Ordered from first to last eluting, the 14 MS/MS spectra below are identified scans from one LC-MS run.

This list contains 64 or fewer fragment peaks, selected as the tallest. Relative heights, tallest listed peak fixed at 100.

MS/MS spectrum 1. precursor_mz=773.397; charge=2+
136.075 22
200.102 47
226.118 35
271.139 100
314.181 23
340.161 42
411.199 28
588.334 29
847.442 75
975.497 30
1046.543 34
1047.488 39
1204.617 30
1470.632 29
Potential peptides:
1. AGAAASAAQSTAAAAVEK, 90%
Cleavages seen: 7 of 17 | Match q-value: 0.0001
Labelled peaks: b3 at 200.102, b4 at 271.139, b6-H2O at 411.199, y6 at 588.334, y9 at 847.442, y10 at 975.497, y11 at 1046.543, y13 at 1204.617

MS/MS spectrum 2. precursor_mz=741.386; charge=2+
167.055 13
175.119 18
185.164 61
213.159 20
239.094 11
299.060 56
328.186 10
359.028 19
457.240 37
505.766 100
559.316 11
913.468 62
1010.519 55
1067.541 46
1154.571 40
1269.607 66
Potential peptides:
1. LVDSGPPGAEIAAER, 99%
Cleavages seen: 7 of 14 | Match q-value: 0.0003
Labelled peaks: y1 at 175.119, a2 at 185.164, b2 at 213.159, b3 at 328.186, y9++ at 457.240, y10++ at 505.766, y5 at 559.316, y9 at 913.468, y10 at 1010.519, y11 at 1067.541, y12 at 1154.571, y13 at 1269.607

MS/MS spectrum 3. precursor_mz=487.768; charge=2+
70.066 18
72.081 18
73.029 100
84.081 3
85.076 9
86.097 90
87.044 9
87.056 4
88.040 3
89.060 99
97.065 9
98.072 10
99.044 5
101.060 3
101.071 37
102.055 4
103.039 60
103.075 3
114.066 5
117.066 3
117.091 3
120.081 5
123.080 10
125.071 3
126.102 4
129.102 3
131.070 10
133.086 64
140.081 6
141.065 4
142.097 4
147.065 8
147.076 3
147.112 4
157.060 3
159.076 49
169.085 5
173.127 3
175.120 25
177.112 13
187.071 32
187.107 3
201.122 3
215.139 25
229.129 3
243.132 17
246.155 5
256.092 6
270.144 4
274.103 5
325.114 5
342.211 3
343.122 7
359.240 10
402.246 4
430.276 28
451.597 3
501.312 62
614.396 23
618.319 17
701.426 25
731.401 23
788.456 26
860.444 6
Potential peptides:
1. DASSLAALAR, 99%
Cleavages seen: 8 of 9 | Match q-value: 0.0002
Labelled peaks: L/I immonium at 86.097, a1 at 88.040, a2 at 159.076, y1 at 175.120, b2 at 187.071, y2-NH3 at 229.129, y2 at 246.155, b3-H2O at 256.092, b3 at 274.103, y3-NH3 at 342.211, b4-H2O at 343.122, y3 at 359.240, y4 at 430.276, y5 at 501.312, y6 at 614.396, y7 at 701.426, y8 at 788.456

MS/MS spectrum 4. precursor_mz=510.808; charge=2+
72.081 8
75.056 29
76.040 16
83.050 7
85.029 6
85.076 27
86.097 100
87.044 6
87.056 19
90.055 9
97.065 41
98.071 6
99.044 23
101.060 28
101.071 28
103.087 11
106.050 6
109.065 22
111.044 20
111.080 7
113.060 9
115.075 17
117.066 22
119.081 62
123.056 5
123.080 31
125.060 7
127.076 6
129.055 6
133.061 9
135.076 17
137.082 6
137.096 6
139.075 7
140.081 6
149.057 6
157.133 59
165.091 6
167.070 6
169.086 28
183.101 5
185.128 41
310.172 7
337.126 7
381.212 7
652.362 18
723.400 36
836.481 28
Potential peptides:
1. AIIAGTLAYK, 99%
Cleavages seen: 5 of 9 | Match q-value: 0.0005
Labelled peaks: L/I immonium at 86.097, a2 at 157.133, b2 at 185.128, y2 at 310.172, y3 at 381.212, y6 at 652.362, y7 at 723.400, y8 at 836.481

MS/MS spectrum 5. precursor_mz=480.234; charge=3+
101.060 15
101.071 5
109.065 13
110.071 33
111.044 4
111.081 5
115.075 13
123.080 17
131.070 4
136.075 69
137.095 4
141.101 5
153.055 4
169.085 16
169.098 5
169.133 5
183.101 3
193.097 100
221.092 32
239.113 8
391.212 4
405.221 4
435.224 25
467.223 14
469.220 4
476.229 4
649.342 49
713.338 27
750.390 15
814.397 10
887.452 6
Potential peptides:
1. GYAPVHTPFFM[Oxidation]R, 90%
Cleavages seen: 5 of 11 | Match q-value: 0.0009
Labelled peaks: H immonium at 110.071, Y immonium at 136.075, int(AP-CO) at 141.101, int(AP) at 169.098, a2 at 193.097, b2 at 221.092, int(HT) at 239.113, y3-CH4SO at 405.221, y7-H2O++ at 467.223, y3 at 469.220, y7++ at 476.229, y5-CH4SO at 649.342, y5 at 713.338, y6-CH4SO at 750.390, y6 at 814.397, y7-CH4SO at 887.452

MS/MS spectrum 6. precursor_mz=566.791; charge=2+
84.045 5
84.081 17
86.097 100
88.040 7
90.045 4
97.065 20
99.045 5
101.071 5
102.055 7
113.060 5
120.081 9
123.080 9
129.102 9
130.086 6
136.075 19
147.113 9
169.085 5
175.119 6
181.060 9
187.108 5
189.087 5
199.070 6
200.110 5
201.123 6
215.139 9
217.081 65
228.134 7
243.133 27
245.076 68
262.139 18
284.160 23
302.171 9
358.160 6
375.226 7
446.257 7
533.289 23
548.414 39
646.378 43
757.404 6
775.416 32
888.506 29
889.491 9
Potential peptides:
1. DELELSALDK, 99%
Cleavages seen: 8 of 9 | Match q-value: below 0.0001
Labelled peaks: E-H2O immonium at 84.045, K-NH3 immonium at 84.081, L/I immonium at 86.097, a1 at 88.040, E immonium at 102.055, y1-H2O at 129.102, y1-NH3 at 130.086, y1 at 147.113, int(LS) at 201.123, int(EL-CO) at 215.139, a2 at 217.081, int(EL) at 243.133, b2 at 245.076, y2 at 262.139, b3 at 358.160, y3 at 375.226, y4 at 446.257, y5 at 533.289, y6 at 646.378, y7-H2O at 757.404, y7 at 775.416, y8 at 888.506

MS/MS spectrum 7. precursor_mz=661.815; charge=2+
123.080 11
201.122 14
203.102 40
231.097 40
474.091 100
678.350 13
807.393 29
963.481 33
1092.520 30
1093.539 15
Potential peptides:
1. TEEGVENLFER, 90%
Cleavages seen: 4 of 10 | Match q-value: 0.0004
Labelled peaks: a2 at 203.102, b2 at 231.097, y5 at 678.350, y6 at 807.393, y8 at 963.481, y9 at 1092.520

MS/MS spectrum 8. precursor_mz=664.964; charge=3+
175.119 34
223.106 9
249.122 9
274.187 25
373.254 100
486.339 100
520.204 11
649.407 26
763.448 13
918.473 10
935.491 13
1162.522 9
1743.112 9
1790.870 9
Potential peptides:
1. YSGTEFEEDGDNYIVVR, 90%
Cleavages seen: 7 of 16 | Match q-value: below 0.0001
Labelled peaks: y1 at 175.119, a2 at 223.106, y2 at 274.187, y3 at 373.254, y4 at 486.339, b5-H2O at 520.204, y5 at 649.407, y6 at 763.448, y8-NH3 at 918.473, y8 at 935.491

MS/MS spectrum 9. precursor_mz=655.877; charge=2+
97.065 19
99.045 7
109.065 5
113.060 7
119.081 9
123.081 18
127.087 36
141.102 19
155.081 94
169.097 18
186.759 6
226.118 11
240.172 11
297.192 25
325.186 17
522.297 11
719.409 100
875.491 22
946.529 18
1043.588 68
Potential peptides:
1. GPIPAGVPNFLTK, 90%
Cleavages seen: 5 of 12 | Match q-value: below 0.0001
Labelled peaks: a2 at 127.087, int(PA-CO) at 141.102, b2 at 155.081, int(PA) at 169.097, int(PAG) at 226.118, a3 at 240.172, int(PAGV) at 325.186, y10++ at 522.297, y6 at 719.409, y8 at 875.491, y9 at 946.529, y10 at 1043.588

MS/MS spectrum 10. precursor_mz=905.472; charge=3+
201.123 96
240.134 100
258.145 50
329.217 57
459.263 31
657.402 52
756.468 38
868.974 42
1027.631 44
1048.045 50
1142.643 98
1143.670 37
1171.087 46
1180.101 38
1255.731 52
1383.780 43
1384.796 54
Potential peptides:
1. VTGVTYTDAAGASHQLDASLVVVGVGAR, 90%
Cleavages seen: 9 of 27 | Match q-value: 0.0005
Labelled peaks: b2 at 201.123, b3-H2O at 240.134, b3 at 258.145, y5 at 459.263, y7 at 657.402, y8 at 756.468, y11 at 1027.631, y12 at 1142.643, y24-NH3++ at 1171.087, y13 at 1255.731, y14 at 1383.780

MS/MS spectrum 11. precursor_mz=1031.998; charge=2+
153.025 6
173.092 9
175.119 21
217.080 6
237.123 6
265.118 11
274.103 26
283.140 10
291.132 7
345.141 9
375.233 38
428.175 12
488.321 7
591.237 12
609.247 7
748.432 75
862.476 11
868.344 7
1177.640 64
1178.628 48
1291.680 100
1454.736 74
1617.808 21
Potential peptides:
1. ATGDTYYNFPANPYITVR, 99%
Cleavages seen: 11 of 17 | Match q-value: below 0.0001
Labelled peaks: b2 at 173.092, y1 at 175.119, int(DT) at 217.080, int(TY-CO) at 237.123, int(TY) at 265.118, int(TGD) at 274.103, int(PAN) at 283.140, b4 at 345.141, y3 at 375.233, b5-H2O at 428.175, y4 at 488.321, b6-H2O at 591.237, b6 at 609.247, y6 at 748.432, y7 at 862.476, b8-H2O at 868.344, y10 at 1177.640, y11 at 1291.680, y12 at 1454.736, y13 at 1617.808

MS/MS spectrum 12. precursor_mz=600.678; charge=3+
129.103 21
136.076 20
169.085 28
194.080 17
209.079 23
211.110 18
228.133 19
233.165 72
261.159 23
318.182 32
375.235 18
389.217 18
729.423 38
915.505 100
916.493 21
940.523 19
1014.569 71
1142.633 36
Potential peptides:
1. VQGLFIQVWKPESLR, 90%
Cleavages seen: 6 of 14 | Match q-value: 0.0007
Labelled peaks: b2-NH3 at 211.110, b2 at 228.133, int(LF-CO) at 233.165, int(LF) at 261.159, int(GLF) at 318.182, y3 at 375.235, int(FIQ) at 389.217, y6 at 729.423, y7 at 915.505, y8 at 1014.569, y9 at 1142.633

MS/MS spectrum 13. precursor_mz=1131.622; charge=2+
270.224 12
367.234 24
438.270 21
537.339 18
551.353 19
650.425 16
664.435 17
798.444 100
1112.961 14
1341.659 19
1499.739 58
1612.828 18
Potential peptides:
1. VPAVVALLGTGASAAADPAAAEALR, 90%
Cleavages seen: 6 of 24 | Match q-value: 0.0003
Labelled peaks: b4 at 367.234, int(PAVVA) at 438.270, b6 at 537.339, int(PAVVAL) at 551.353, b7 at 650.425, y8 at 798.444, y15 at 1341.659, y17 at 1499.739, y18 at 1612.828

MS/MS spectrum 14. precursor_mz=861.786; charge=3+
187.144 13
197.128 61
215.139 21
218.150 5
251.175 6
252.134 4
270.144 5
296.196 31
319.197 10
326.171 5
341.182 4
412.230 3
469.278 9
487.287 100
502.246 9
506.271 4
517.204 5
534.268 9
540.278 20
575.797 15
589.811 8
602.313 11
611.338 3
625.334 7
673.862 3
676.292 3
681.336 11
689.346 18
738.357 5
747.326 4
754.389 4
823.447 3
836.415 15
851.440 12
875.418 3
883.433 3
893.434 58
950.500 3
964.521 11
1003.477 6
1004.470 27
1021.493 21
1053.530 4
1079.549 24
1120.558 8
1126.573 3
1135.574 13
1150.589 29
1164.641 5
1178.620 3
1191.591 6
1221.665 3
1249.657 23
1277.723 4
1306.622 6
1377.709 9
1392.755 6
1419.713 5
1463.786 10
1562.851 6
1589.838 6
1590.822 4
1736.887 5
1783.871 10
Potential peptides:
1. ITVPVEAHFGLLDAVQGFSDPATAK, 99%
Cleavages seen: 15 of 24 | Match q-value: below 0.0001
Labelled peaks: a2 at 187.144, b2-H2O at 197.128, b2 at 215.139, y2 at 218.150, int(PAT-H2O) at 252.134, int(PAT) at 270.144, b3-H2O at 296.196, y3 at 319.197, int(PVE) at 326.171, int(PATA) at 341.182, y5-H2O at 469.278, y5 at 487.287, y10-H2O++ at 502.246, int(PVEAH) at 534.268, y6 at 602.313, int(PVEAHF) at 681.336, y7 at 689.346, y8 at 836.415, y9-H2O at 875.418, y9 at 893.434, y10-H2O at 1003.477, y10-NH3 at 1004.470, y10 at 1021.493, y11 at 1120.558, y22-H2O++ at 1126.573, y22++ at 1135.574, b11 at 1164.641, y12 at 1191.591, b12 at 1277.723, y13 at 1306.622, b13 at 1392.755, y14 at 1419.713, b14 at 1463.786, b15 at 1562.851, y17 at 1736.887

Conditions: Biological source: Chlamydomonas reinhardtii. The sample: material: soluble secretome of mating gametes; extract: SDS-PAGE gel slice, tryptic digest. Digestion enzyme: trypsin. Tandem mass spectra were obtained on Orbitrap Fusion.